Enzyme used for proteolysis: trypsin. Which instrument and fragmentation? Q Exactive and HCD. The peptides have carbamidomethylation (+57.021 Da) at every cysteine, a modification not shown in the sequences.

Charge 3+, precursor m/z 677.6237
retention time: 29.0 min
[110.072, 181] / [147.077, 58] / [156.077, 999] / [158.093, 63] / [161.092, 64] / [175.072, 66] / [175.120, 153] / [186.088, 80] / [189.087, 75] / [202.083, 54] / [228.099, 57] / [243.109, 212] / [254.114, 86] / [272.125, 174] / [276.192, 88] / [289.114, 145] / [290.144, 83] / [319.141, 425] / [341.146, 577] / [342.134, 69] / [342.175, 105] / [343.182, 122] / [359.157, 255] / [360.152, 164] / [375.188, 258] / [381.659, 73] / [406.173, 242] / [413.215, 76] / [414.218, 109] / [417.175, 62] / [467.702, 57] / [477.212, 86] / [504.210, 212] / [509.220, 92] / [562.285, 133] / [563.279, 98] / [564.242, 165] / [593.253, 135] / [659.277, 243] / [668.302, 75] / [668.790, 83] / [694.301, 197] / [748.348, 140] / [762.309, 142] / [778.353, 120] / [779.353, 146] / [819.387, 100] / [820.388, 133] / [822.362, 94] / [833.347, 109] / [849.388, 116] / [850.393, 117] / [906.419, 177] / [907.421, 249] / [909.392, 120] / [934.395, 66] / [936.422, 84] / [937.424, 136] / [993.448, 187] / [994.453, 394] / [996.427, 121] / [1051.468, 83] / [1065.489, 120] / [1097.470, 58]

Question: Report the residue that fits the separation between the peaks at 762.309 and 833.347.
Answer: The residue matching the gap of 71.038 is alanine (A), residue mass 71.037.

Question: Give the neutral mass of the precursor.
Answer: M = (m/z − 1.00728) × 3 = 2029.849 Da.

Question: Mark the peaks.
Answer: 694.301 -> y6+ | 175.120 -> y1+ | 762.309 -> b6+ | 593.253 -> y5+ | 996.427 -> y9+ | 909.392 -> y8+ | 833.347 -> b7+ | 822.362 -> y7+ | 509.220 -> b9-H2O++ | 290.144 -> y2+ | 381.659 -> b6++ | 934.395 -> b8+ | 158.093 -> y1-NH3+ | 417.175 -> b7++ | 1097.470 -> y10+ | 467.702 -> b8++

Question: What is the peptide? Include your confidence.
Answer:
  REDVM[Oxidation]DATTSSQTSSEDR (prob. 0.99)

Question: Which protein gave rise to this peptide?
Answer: Cytochrome b-c1 complex subunit Rieske, mitochondrial (UQCRFS1, Q5ZLR5, Gallus gallus), residues 91 to 108.

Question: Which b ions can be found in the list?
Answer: b6, b7 and b8.

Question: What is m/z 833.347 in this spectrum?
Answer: At m/z 833.347 the ion is b7+, which denotes the first 7 residues (REDVMDA), charge 1+.